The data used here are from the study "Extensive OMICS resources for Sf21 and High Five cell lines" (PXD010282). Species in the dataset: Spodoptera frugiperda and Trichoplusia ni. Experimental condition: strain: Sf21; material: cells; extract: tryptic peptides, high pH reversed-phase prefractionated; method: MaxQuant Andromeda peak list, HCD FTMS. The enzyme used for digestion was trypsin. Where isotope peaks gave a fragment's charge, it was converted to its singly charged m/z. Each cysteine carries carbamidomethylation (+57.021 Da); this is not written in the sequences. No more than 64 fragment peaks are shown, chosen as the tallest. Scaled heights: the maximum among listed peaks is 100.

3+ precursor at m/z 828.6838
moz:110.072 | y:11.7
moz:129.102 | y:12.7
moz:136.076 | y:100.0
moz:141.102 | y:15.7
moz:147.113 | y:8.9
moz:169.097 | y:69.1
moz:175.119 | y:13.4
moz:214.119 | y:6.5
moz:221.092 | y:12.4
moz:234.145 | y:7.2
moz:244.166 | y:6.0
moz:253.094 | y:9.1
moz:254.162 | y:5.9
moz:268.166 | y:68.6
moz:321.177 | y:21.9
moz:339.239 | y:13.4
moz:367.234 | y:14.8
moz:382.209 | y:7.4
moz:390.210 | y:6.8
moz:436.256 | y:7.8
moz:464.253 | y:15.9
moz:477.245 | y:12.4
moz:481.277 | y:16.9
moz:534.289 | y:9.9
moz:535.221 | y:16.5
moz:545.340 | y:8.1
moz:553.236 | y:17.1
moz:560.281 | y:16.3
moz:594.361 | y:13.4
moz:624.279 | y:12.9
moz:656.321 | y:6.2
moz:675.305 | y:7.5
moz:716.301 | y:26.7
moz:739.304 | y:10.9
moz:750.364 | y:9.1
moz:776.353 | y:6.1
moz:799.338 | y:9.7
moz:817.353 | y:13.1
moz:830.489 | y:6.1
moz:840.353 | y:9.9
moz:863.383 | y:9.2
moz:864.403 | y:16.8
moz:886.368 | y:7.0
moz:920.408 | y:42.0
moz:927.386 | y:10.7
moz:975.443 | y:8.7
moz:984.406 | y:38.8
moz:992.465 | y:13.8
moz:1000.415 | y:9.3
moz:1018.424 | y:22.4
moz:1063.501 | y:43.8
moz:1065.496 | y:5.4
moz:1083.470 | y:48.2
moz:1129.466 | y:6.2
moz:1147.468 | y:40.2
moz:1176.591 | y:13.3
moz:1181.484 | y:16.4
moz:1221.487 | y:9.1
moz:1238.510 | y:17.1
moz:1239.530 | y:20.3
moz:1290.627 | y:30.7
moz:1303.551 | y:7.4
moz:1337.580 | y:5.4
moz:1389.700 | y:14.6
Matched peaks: 175.119 y1 +R, 390.210 y3 +SQ, 477.245 y4 +S, 624.279 y5 +M(+15.99), 739.304 y6 +D, 840.353 y7 +T, 927.386 y8 +S, 984.406 y9 +G, 1147.468 y10 +Y, 1303.551 y12 +GV, 253.094 b2 +HD, 553.236 b5 +NSV, 716.301 b6 +Y, 817.353 b7 +T, 1018.424 b9 +SN, 1181.484 b10 +Y, 1238.510 b11 +G, 1337.580 b12 +V, 560.281 y5-CH4SO, 675.305 y6-CH4SO, 776.353 y7-CH4SO, 863.383 y8-CH4SO, 920.408 y9-CH4SO, 1083.470 y10-CH4SO, 1129.466 y10-H2O, 535.221 b5-H2O, 799.338 b7-H2O, 886.368 b8-H2O, 1000.415 b9-H2O, 1221.487 b11-NH3, 221.092 int. YG, 110.072 Imm-H, 136.076 Imm-Y
Peptide call: HDNSVYTSNYGVYGSTDM(+15.99)SSQR - 0.99
Mods: oxidation on M18
Elemental formula: C102H150N30O41S
Calculated monoisotopic mass: 2483.0295 Da
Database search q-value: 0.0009